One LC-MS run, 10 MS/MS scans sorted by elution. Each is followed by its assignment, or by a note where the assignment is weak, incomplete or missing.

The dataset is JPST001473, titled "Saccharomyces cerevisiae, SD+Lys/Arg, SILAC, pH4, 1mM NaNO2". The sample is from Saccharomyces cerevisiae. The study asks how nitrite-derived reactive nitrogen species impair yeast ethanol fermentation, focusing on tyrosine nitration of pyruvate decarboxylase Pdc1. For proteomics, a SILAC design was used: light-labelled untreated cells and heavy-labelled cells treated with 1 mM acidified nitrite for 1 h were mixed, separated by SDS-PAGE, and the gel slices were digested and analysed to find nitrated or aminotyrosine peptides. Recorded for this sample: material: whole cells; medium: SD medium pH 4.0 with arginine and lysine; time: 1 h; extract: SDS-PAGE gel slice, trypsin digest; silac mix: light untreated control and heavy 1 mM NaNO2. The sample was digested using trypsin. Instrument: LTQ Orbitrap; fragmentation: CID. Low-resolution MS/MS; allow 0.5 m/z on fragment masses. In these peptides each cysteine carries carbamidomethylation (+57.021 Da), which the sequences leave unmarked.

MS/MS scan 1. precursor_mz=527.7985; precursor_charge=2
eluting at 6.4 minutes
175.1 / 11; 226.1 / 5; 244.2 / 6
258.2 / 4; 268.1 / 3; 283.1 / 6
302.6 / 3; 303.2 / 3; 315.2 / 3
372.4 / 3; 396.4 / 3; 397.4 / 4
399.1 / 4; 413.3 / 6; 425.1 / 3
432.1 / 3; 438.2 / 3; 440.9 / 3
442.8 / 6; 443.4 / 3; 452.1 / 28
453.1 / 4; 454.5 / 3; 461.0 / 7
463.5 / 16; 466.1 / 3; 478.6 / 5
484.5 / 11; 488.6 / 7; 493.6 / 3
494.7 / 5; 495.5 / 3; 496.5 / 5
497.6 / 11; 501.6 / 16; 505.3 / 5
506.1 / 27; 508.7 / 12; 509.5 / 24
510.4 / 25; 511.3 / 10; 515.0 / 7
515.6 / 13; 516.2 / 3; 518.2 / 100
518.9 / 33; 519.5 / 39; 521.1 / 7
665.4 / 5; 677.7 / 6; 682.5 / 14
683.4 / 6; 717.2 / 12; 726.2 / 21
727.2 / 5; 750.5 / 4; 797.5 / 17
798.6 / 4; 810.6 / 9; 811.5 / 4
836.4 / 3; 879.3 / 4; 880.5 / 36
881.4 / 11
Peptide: TRAHAQSKR [0.98]
Molecular formula: C42H75N19O13
Backbone bonds with an ion: 7 of 8
Species: Saccharomyces cerevisiae
Identified fragments:
- 175.1: y1
- 258.2: b2
- 303.2: y2
- 466.1: b4
- 518.2: y4
- 518.9: prec-H2O++
- 665.4: b6
- 726.2: y6
- 727.2: y6 isotope
- 797.5: y7
- 798.6: y7 isotope
- 880.5: b8
- 881.4: b8 isotope

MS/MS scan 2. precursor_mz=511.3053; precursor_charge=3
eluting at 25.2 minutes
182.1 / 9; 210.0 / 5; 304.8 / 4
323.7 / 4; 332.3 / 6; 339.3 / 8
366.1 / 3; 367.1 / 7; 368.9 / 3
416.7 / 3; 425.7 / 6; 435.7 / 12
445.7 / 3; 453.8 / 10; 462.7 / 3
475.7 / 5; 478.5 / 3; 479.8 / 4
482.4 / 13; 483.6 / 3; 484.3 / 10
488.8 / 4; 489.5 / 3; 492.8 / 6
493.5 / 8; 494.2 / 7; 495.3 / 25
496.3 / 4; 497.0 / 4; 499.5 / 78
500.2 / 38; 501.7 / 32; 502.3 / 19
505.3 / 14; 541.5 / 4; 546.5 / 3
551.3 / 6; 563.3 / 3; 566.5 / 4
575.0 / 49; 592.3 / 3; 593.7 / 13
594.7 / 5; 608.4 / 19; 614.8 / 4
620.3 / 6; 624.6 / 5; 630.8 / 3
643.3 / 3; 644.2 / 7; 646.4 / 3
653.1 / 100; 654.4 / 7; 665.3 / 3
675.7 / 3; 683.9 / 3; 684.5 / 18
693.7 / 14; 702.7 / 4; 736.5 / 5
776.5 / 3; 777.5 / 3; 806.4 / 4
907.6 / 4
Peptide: QVGVGKLNKLYGGAK [0.99]
Molecular formula: C69H118N20O19
Backbone bonds with an ion: 11 of 14
Identified fragments:
- 332.3: y4
- 368.9: y7++
- 425.7: y8++
- 435.7: y13+++
- 453.8: b9-H2O++
- 482.4: y9++
- 495.3: y5
- 496.3: y5 isotope
- 505.3: prec-H2O+++
- 546.5: y10++
- 551.3: b6-H2O
- 575.0: y11++
- 608.4: y6
- 653.1: y13++
- 684.5: b14-H2O++
- 693.7: b14++
- 702.7: y14++
- 736.5: y7

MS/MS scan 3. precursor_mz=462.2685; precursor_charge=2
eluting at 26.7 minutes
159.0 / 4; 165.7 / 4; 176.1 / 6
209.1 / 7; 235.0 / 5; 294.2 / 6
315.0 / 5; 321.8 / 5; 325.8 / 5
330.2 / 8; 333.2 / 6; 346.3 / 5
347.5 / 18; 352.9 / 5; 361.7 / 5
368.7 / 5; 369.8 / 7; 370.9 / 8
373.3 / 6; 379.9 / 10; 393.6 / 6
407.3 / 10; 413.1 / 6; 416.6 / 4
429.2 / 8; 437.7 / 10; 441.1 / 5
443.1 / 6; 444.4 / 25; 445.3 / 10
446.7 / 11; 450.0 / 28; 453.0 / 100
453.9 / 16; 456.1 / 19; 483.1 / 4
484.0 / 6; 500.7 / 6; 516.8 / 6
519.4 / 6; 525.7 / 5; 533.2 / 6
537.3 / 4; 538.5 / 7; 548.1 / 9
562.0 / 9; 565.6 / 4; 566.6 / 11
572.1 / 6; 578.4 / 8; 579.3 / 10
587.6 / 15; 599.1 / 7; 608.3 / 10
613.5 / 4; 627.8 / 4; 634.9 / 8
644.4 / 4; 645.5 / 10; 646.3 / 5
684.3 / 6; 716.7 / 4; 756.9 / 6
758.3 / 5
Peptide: no confident match

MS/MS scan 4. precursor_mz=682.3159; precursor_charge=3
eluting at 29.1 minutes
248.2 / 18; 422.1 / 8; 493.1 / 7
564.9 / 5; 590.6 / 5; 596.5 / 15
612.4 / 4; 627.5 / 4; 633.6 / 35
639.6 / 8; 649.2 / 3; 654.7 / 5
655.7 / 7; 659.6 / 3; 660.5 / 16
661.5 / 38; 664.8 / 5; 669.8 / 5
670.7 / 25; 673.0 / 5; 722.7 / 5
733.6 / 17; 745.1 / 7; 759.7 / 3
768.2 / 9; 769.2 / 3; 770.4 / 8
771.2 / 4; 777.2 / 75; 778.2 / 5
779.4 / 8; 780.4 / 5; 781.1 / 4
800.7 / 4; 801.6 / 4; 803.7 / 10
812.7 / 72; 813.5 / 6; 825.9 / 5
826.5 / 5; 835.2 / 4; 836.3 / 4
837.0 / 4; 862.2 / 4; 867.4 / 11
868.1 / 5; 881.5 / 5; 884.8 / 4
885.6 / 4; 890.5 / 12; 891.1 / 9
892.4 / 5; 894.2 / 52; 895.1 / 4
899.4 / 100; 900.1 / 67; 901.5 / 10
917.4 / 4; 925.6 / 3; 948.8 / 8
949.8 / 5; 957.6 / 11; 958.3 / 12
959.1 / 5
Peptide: (ac)-SEYASSIHSQM(ox)KQFDTK [0.99]
Molecular formula: C87H133N23O32S
Backbone bonds with an ion: 7 of 16
Species: Saccharomyces cerevisiae
Identified fragments:
- 248.2: y2
- 422.1: b3
- 564.9: y9++
- 596.5: y15+++
- 633.6: y10++ or b16+++
- 733.6: y12++
- 768.2: b13++ or y13-H2O++
- 777.2: y13++
- 803.7: y14-H2O++
- 812.7: y14++
- 890.5: b15-H2O++
- 894.2: y15++
- 899.4: b15++
- 917.4: b8
- 958.3: y16++

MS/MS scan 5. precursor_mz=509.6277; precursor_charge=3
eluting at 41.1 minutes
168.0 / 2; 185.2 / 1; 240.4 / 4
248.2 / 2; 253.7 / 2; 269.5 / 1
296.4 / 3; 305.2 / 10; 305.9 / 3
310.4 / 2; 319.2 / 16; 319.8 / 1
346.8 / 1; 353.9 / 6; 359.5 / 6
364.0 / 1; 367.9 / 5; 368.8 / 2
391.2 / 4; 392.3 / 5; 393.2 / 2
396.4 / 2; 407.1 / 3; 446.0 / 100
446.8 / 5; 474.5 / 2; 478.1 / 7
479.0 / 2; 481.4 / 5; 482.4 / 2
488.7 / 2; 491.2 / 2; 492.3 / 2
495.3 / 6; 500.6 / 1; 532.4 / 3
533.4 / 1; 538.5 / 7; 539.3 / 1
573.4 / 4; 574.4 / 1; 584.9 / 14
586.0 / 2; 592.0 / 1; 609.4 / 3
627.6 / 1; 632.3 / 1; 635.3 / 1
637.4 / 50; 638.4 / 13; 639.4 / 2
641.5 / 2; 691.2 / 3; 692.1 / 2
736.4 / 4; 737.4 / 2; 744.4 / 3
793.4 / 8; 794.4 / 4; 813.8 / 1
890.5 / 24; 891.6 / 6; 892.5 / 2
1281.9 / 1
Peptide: no confident match

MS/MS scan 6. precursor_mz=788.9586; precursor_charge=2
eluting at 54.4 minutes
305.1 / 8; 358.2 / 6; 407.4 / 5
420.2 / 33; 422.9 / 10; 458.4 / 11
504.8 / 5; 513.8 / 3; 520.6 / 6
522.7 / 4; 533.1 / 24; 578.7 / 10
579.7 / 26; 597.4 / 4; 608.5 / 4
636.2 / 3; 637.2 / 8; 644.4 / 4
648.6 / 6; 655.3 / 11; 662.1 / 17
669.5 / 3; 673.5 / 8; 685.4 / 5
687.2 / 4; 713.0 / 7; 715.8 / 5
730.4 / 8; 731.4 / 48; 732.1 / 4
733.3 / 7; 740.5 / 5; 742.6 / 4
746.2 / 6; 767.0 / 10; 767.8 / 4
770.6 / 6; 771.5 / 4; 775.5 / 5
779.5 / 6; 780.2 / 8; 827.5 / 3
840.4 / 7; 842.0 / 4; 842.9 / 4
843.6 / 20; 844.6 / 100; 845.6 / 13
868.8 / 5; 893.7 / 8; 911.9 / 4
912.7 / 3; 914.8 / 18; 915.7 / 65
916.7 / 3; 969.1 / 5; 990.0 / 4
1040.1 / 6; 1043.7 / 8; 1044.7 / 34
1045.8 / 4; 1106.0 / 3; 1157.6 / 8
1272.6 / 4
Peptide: no confident match

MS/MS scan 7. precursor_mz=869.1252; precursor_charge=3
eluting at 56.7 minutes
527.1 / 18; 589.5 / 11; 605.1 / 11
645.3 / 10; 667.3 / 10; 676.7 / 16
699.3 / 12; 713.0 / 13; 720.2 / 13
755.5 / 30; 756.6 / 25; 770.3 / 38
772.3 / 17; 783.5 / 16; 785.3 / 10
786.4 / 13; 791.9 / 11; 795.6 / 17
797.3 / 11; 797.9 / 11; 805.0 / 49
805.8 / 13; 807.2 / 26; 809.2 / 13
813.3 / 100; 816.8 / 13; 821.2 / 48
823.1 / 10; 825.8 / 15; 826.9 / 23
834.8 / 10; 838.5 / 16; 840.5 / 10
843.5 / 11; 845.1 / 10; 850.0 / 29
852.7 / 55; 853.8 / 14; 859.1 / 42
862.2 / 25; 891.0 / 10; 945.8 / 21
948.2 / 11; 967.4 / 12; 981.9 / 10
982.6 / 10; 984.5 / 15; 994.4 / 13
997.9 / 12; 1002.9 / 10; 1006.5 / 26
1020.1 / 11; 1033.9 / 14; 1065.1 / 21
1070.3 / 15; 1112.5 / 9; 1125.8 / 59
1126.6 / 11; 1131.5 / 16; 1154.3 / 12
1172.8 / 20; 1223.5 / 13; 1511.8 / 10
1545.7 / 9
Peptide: no peptide assigned

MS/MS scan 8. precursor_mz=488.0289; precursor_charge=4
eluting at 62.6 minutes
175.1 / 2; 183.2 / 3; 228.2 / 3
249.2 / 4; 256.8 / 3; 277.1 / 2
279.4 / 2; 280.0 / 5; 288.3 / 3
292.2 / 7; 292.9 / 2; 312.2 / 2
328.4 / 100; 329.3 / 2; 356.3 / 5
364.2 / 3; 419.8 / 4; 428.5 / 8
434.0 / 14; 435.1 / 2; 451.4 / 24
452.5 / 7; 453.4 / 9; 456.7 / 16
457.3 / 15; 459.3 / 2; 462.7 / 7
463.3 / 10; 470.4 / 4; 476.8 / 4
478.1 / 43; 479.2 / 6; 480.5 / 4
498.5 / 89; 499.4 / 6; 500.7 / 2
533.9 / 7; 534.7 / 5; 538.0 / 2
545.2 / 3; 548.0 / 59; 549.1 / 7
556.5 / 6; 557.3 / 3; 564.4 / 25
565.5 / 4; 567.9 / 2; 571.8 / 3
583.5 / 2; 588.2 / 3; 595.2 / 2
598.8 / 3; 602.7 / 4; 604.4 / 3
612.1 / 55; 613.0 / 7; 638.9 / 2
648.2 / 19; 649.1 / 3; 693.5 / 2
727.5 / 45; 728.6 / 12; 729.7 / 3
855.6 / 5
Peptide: unknown

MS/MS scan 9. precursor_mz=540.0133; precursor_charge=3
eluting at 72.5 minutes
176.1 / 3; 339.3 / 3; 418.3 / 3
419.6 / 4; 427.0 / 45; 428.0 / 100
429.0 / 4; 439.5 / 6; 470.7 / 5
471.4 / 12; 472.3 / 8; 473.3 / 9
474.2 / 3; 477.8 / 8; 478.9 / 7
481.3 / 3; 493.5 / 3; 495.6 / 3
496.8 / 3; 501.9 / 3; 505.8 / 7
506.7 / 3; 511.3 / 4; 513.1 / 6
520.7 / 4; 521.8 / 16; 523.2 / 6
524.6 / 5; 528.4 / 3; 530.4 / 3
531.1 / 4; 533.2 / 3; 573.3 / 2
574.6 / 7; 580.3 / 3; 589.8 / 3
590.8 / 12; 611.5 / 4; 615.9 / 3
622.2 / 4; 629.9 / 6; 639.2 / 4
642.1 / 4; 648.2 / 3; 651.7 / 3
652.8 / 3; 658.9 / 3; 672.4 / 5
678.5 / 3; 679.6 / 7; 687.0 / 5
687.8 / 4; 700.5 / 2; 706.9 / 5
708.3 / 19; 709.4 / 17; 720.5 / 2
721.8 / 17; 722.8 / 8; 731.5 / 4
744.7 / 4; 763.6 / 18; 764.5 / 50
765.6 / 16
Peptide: not identified

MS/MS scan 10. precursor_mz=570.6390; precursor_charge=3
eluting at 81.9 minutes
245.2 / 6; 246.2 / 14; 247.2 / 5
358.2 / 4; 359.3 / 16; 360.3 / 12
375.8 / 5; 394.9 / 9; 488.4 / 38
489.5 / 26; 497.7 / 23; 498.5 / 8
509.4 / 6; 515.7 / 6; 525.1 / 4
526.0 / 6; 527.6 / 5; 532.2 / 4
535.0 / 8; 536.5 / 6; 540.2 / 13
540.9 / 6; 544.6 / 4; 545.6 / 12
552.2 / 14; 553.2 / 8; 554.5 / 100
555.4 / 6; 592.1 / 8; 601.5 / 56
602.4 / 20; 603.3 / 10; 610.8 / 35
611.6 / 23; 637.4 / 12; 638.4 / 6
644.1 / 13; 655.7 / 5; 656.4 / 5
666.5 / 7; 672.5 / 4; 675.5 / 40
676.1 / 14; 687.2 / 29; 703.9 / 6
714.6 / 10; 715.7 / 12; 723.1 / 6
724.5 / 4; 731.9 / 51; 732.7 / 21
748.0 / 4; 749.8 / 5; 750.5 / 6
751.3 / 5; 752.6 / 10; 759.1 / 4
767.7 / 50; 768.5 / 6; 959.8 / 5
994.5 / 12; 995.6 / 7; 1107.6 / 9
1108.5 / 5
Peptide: IMDQLNNKTYSKVR [0.45] or MLLMNGNVRQYSKR [0.15]
Identified fragments for the first candidate:
- 488.4: b4
- 498.5: y8++
- 601.5: b5
- 602.4: b5 isotope
- 675.5: y11++
- 724.5: y12-H2O++